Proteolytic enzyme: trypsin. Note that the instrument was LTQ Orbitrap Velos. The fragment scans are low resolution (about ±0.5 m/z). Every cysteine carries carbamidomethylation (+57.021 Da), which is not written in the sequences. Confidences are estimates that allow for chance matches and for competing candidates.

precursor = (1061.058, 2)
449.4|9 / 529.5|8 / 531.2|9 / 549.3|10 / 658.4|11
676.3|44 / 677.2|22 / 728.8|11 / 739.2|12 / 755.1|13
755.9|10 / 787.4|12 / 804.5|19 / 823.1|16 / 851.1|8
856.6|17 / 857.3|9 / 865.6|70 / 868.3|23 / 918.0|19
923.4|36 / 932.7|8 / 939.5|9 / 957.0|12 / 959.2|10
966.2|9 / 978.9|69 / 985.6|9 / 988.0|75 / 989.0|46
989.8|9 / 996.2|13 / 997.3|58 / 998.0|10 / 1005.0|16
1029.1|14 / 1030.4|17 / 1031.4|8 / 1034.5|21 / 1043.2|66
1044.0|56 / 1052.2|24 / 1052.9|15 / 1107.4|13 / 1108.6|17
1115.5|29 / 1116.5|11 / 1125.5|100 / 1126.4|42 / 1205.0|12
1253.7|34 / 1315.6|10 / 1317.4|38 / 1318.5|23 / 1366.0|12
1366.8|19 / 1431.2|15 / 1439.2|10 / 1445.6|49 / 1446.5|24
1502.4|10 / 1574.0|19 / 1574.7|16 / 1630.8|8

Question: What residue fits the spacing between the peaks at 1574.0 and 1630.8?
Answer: The separation is 56.8, consistent with glycine (G) at residue mass 57.0.

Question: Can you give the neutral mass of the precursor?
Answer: Computed: 2120.101 Da. Method: (m/z − 1.00728) × 2.

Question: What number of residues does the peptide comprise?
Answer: The peptide has 19 residues.

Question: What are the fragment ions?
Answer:
- y5-NH3, 531.2
- y7, 676.3
- y7 isotope, 677.2
- b6, 755.1
- y8-NH3 or b14 2+, 787.4
- y8, 804.5
- y16 2+, 865.6
- b7, 868.3
- y17 2+ or b17 2+, 923.4
- b18 2+, 988.0
- precursor-H2O 2+, 1052.2
- y11-NH3, 1108.6
- b9-H2O, 1115.5
- b9-H2O isotope, 1116.5
- y11, 1125.5
- y11 isotope, 1126.4
- y12, 1253.7
- y13, 1366.8
- b12, 1445.6
- b12 isotope, 1446.5
- b14, 1574.0
- b15, 1630.8

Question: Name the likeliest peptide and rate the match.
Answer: LYDAYELKHALKGAGTNEK
Probability: 0.99

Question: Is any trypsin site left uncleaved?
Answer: 2 skipped, after K8 and K12.

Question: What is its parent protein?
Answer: Annexin A5 (ANXA5, P08758), residues 90 to 108.

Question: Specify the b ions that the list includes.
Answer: b6, b7, b12, b14, b15 and b18.

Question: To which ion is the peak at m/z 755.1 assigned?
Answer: You are looking at b6 at m/z 755.1, which corresponds to the first 6 residues (LYDAYE), charge 1+.